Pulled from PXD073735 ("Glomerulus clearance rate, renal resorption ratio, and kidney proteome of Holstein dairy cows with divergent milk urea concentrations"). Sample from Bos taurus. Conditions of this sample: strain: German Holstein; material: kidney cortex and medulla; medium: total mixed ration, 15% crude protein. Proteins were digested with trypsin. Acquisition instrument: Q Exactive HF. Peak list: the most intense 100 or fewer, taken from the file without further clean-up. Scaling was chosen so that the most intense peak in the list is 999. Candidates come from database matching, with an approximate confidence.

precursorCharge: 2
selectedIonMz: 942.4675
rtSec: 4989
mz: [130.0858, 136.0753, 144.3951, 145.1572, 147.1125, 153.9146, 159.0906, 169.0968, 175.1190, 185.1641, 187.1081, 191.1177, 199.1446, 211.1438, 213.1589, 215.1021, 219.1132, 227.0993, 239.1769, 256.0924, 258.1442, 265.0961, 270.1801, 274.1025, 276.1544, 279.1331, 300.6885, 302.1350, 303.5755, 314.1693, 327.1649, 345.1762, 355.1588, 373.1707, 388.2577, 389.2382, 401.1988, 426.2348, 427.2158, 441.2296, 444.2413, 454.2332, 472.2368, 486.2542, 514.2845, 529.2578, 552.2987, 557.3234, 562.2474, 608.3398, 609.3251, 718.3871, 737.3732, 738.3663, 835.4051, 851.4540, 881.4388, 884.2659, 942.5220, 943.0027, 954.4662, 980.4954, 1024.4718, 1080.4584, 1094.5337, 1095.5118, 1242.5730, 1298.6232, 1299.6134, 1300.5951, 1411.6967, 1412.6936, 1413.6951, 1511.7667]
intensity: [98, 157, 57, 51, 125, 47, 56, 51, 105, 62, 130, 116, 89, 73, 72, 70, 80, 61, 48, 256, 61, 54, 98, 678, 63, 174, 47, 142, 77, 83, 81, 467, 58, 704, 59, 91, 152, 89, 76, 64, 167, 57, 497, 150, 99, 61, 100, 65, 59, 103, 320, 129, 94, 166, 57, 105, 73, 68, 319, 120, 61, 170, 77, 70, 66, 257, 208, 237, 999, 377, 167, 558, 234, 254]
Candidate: ASDVVLGFDELEGYLQ(deam)K (99%)
Modifications: deamidation on Q16
Chemical formula: C85H130N18O30
Calculated monoisotopic mass: 1882.9200 Da
Precursor error: +0.2 ppm
Cleavages seen: 14 of 16
From protein: Galactose mutarotase (GALM, Q5EA79)
Species: Bos taurus
Neutral mass: 1882.920 Da
Residues whose order the peaks leave open: A1-D3
Fragment ions: 130.0858 (y1-17) | 136.0753 (imm Y) | 147.1125 (y1) | 185.1641 (VL-28 internal) | 187.1081 (DV-28 internal) | 199.1446 (VV internal) | 213.1589 (VL internal) | 215.1021 (DV internal) | 256.0924 (b3-18) | 258.1442 (y2-18) | 270.1801 (VLG internal) | 274.1025 (b3) | 276.1544 (y2) | 302.1350 (SDV internal) | 314.1693 (DVV internal) | 345.1762 (a4) | 355.1588 (b4-18) | 373.1707 (b4) | 389.2382 (y3) | 401.1988 (SDVV internal) | 444.2413 (a5) | 454.2332 (b5-18) | 472.2368 (b5) | 552.2987 (y4) | 609.3251 (y5) | 738.3663 (y6) | 851.4540 (y7) | 980.4954 (y8) | 1095.5118 (y9) | 1242.5730 (y10) | 1299.6134 (y11) | 1412.6936 (y12) | 1413.6951 (y12 M+1) | 1511.7667 (y13)